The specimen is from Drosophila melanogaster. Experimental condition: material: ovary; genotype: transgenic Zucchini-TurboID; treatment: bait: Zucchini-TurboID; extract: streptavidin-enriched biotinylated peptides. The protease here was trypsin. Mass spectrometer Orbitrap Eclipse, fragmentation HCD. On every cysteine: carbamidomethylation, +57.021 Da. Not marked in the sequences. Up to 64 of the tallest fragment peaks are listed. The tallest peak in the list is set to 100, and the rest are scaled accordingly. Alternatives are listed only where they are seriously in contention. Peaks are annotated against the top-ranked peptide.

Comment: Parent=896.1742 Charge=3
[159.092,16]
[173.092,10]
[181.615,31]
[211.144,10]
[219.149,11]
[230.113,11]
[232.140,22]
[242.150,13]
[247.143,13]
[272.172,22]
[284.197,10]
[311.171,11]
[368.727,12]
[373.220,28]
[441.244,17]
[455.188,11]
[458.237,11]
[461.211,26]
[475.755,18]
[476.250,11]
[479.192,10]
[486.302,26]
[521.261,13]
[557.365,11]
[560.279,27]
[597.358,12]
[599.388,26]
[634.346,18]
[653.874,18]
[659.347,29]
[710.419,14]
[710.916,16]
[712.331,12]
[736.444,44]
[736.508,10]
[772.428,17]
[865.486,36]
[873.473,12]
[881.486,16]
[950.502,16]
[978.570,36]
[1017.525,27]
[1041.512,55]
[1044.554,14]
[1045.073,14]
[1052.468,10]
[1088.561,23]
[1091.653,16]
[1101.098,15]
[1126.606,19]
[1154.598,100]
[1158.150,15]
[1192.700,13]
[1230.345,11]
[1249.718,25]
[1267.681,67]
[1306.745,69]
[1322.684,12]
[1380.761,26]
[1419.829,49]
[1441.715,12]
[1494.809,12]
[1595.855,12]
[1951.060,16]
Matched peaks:
m/z 1154.598: b10
m/z 1306.745: y12
m/z 1267.681: b11
m/z 1041.512: b9
m/z 1419.829: y13
m/z 736.444: y6
m/z 978.570: y8
m/z 865.486: y7
m/z 373.220: y3
m/z 486.302: y4
m/z 599.388: y5
m/z 1380.761: b12
m/z 1249.718: y11
m/z 272.172: y2
m/z 1126.606: a10
m/z 653.874: y12(2+)
m/z 634.346: b11(2+)
m/z 441.244: b8(2+)
m/z 1951.060: b18
m/z 710.916: y13(2+) isotope
m/z 1091.653: y9
m/z 881.486: b8
m/z 1101.098: b20(2+)
m/z 710.419: y13(2+)
m/z 1044.554: b19(2+)
m/z 1192.700: y10
m/z 521.261: b9(2+)
m/z 1595.855: b15
m/z 1494.809: b14
m/z 368.727: y6(2+)
m/z 284.197: internal ILG
First choice: (-17.03)-QLLTTRNACLILGGTLLEHLITPR (0.99)
Modifications: cyclisation to pyroglutamate on the N-terminus; Calculated mass: 2685.5000 Da; Error: +0.3 ppm; Share of listed intensity explained: 63%; Cleavages seen: 15 of 23; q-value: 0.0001; Protein: Diamond (dind, E2QCZ3); Taxon: Drosophila melanogaster; Measured neutral mass: 2685.501 Da